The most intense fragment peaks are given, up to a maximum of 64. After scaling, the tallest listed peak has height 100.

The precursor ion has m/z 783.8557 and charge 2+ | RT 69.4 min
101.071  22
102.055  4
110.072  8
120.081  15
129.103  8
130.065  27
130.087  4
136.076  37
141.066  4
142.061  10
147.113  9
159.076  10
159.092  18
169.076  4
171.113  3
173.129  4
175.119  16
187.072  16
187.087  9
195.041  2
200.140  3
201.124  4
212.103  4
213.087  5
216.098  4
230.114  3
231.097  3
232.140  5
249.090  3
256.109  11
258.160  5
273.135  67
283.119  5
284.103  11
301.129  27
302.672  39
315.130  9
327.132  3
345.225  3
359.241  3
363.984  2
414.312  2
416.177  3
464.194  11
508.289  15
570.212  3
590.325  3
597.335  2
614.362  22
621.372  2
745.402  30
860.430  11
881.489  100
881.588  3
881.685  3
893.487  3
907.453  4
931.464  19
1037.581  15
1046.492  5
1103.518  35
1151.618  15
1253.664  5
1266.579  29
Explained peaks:
mz,ion
136.076,immonium Y
141.066,internal AS-18
159.076,internal AS
159.092,immonium W
175.119,y1
187.072,internal DA
212.103,internal ASA-18
230.114,internal ASA
273.135,a2
283.119,b2-18
284.103,b2-17
301.129,b2
359.241,y3
464.194,b3
597.335,y6-17
614.362,y6
745.402,y7
860.430,y8
931.464,y9
1046.492,y10
1103.518,y11
1266.579,y12
Sequence: NWYGDADMPASALR [99%]
Calculated monoisotopic mass: 1565.6933 Da | Intensity explained: 49% | Bond coverage: 9 of 13 | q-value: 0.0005 | Order taken from the database: N1-W2, P9-S11, A12-L13

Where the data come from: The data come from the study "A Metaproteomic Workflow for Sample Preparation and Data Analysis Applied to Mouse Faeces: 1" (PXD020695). Conditions of this sample: organism: mouse gut metagenome; material: faeces. Protein cleavage by trypsin. Instrument: Q Exactive HF; fragmentation: HCD.